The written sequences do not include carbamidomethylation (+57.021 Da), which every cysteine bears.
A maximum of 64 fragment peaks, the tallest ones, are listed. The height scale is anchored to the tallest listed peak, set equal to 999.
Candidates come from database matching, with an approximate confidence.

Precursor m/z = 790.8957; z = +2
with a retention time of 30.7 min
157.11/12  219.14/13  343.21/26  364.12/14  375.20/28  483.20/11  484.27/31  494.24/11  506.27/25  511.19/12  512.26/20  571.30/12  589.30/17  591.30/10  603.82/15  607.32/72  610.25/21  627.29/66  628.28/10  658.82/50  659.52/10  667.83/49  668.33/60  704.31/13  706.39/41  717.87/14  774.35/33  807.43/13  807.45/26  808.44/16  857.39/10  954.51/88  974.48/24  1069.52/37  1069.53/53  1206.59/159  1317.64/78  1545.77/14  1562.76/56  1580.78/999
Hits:
1. FVQHDFTVTYAPR (99%)
Monoisotopic mass: 1579.7783 Da; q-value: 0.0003; Protein match: TonB-dependent outer membrane receptor ChvT (chvT, A0A0H3CCA6); Protein positions: 1037-1049; Species: Caulobacter vibrioides; Peptide ends: one end was not made by the enzyme; Residues whose order the peaks leave open: F1-V2, A11-R13
Ion assignments: y3 (343.21); y4 (506.27); y5 (607.32); y6 (706.39); y7 (807.43); y8 (954.51); y9 (1069.53); y10 (1206.59); y11++ (667.83); b3 (375.20); b4 (512.26); b5 (627.29); b6 (774.35); b8 (974.48); y5-H2O (589.30); y11-NH3 (1317.64); y11-H2O++ (658.82); b7-H2O (857.39); a4 (484.27); precursor (1580.78); y11++ isotope (668.33)

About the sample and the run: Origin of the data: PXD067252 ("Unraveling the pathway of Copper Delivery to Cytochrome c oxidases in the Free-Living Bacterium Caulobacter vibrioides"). Source species: Caulobacter vibrioides NA1000. Recorded for this sample: strain: NA1000; material: whole cells. Digest: trypsin. MS/MS acquired on timsTOF Pro.